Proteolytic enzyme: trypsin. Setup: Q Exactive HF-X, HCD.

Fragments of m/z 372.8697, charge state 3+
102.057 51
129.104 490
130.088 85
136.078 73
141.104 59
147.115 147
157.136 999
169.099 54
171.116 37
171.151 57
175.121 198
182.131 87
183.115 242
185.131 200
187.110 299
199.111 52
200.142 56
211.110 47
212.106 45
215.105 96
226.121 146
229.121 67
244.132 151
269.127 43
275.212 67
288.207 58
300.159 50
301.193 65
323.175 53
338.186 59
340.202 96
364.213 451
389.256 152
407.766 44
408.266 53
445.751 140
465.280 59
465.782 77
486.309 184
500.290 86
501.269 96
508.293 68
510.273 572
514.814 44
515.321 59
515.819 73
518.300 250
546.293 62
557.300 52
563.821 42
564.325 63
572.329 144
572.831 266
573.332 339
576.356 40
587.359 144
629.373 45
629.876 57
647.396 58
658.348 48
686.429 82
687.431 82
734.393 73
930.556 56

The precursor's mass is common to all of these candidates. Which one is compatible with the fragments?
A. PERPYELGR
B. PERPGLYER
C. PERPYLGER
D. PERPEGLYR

Answer: D, PERPEGLYR. The b and y ion matches total 4 for A, 4 for B, 4 for C and 6 for D.

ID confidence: secure, 99%
Peak identities:
175.121: y1
338.186: y2
508.293: y4
734.393: y6
445.751: y7(2+)
510.273: y8(2+)
501.269: y8-H2O(2+)
199.111: a2
102.057: imm. E
136.078: imm. Y